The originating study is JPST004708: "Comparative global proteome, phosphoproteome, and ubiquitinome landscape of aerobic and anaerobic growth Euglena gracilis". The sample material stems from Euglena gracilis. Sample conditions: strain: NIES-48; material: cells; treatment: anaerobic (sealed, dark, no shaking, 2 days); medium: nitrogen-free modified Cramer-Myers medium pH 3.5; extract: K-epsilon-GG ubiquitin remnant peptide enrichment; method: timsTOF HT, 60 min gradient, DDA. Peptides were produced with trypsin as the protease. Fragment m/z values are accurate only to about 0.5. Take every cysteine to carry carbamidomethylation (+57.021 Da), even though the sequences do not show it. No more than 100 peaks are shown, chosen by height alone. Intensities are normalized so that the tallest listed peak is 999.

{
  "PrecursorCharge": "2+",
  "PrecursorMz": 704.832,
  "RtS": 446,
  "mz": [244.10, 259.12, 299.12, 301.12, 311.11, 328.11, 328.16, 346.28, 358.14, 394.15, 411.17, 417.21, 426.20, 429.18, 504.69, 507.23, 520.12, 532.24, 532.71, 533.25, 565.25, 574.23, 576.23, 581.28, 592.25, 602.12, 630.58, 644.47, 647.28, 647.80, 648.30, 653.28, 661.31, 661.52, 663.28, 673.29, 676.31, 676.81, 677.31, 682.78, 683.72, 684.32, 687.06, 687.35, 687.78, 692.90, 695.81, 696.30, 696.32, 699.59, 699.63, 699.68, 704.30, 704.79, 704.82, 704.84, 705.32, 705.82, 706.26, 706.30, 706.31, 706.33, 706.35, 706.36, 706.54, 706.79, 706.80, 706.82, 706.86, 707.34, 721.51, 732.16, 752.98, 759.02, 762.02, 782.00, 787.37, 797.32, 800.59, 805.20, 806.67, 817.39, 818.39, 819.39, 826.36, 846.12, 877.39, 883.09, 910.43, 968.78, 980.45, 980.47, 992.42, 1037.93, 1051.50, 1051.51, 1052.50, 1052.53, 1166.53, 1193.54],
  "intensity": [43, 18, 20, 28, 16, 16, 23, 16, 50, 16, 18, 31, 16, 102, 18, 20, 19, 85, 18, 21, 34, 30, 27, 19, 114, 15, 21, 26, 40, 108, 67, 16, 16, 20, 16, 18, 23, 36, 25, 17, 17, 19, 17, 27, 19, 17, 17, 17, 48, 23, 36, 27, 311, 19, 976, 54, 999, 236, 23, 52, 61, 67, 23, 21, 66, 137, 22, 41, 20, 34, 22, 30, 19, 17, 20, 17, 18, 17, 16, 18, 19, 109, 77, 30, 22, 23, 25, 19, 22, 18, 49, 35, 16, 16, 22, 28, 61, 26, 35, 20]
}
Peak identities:
y3: 346.28
y4: 417.21
y5: 532.24
y6: 647.28
y8: 817.39
y9: 980.45
y10: 1051.51
y11: 1166.53
b2: 358.14
b3: 429.18
b4: 592.25
b7: 877.39
b8: 992.42
y3-H2O: 328.16
b3-H2O: 411.17
b4-H2O: 574.23
b5-H2O: 687.35
a5: 677.31
precursor-H2O^2: 695.81
Suggested sequence: K[GG]DAYIGDDAQAK - 99%
Modifications: a diglycine remnant of ubiquitin on K1 | Formula: C59H93N17O23 | Calculated monoisotopic mass: 1407.6630 Da | Explained intensity: 15% | Backbone bonds with an ion: 8 of 11 | Protein: Actin (O65204) | Location: 52-63 | Residues the ladder does not order: I5-G6, Q10-K12